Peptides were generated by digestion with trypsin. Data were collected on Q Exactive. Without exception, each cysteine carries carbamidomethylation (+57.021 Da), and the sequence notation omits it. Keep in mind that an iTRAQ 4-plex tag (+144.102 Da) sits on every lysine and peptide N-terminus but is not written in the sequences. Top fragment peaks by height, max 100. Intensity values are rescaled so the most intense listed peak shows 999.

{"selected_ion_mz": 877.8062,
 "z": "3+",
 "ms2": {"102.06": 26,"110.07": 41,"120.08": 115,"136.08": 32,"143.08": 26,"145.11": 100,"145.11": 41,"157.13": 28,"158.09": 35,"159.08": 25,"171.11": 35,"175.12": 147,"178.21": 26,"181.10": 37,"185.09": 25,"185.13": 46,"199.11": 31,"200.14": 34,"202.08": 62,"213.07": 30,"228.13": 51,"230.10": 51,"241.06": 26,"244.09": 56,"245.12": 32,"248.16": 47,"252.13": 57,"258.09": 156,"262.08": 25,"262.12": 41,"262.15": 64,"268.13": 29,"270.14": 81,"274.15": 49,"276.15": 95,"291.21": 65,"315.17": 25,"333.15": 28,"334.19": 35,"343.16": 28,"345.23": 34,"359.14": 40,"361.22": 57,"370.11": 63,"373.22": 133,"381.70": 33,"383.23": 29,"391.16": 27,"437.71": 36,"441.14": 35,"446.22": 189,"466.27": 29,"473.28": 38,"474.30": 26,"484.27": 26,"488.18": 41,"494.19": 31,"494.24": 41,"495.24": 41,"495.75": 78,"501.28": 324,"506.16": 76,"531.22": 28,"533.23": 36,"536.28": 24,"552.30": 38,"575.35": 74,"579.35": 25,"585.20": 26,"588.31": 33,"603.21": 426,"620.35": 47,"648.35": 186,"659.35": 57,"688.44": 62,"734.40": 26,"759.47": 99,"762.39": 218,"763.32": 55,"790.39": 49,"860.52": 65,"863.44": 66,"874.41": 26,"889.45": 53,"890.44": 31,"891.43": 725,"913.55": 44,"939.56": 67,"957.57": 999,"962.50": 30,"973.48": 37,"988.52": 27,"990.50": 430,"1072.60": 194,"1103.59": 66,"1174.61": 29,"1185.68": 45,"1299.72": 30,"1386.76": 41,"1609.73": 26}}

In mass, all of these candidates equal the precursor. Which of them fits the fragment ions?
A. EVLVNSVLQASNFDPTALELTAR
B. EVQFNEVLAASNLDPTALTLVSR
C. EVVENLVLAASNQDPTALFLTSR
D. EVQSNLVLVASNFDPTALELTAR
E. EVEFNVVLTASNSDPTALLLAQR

It's B: EVQFNEVLAASNLDPTALTLVSR. Ion matches (b and y): 3 for A, 22 for B, 4 for C, 5 for D and 3 for E.

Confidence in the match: 99%
Annotated peaks: y(9) (957.57), b(6) (891.43), b(7) (990.50), b(3) (501.28), b(5) (762.39), y(10) (1072.60), b(4) (648.35), y(1) (175.12), b(2) (373.22), imm(F) (120.08), y(7) (759.47), int(PTA) (270.14), y(5) (575.35), y(9)-18 (939.56), a(6) (863.44), b(8) (1103.59), y(8) (860.52), y(2) (262.15), int(SN) (202.08), y(6) (688.44), y(3) (361.22), int(PTA-18) (252.13), int(NE) (244.09), int(VQ) (228.13), b(1) (274.15), a(4) (620.35), int(LA) (185.13), y(11) (1185.68), y(13) (1386.76), int(FN) (262.12), a(3) (473.28), b(7)-17 (973.48), int(PT-18) (181.10), y(1)-17 (158.09), int(PT-28) (171.11), int(VQ-28) (200.14), a(2) (345.23), y(2)-17 (245.12), int(PT) (199.11), a(7) (962.50), y(12) (1299.72), b(9) (1174.61), int(PTAL) (383.23), int(NEV) (343.16), int(LA-28) (157.13), int(FNE) (391.16), int(AA) (143.08), y(4) (474.30), imm(E) (102.06), a(5) (734.40), int(PTALT) (484.27), b(6)-17 (874.41), int(SNL) (315.17), int(AS) (159.08)